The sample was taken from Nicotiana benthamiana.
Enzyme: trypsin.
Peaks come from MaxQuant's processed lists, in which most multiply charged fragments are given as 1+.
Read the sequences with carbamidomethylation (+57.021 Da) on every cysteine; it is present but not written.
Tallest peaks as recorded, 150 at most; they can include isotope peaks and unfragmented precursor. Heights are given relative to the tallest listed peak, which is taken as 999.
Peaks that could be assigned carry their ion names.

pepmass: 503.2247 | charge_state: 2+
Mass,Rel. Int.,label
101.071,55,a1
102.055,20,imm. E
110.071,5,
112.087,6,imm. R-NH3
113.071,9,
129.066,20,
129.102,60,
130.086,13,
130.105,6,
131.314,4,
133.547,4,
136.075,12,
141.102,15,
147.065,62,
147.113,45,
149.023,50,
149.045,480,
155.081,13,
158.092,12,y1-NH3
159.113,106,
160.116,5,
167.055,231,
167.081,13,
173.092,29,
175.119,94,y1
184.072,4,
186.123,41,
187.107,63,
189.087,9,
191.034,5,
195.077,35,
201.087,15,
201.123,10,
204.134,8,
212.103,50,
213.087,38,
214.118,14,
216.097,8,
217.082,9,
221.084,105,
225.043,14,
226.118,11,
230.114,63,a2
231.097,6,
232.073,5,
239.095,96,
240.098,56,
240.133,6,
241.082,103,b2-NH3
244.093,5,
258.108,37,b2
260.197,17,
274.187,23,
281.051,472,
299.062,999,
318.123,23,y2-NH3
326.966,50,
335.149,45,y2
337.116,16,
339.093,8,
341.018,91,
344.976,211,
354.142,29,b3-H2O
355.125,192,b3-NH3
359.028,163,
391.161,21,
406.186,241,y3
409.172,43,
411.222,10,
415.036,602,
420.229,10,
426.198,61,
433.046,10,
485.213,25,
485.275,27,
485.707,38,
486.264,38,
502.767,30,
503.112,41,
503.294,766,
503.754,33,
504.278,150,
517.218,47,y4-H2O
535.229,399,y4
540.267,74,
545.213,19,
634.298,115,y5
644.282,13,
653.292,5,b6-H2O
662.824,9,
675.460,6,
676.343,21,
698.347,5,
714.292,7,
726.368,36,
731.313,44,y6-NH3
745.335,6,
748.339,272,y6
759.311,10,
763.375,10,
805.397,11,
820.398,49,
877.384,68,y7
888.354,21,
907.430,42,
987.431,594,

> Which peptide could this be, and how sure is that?
1. QENVEACR, probability 0.99

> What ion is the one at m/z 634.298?
For m/z 634.298, the assignment is y5: the last 5 residues (VEACR), charge 1+.

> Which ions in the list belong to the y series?
y1, y2, y3, y4, y5, y6 and y7.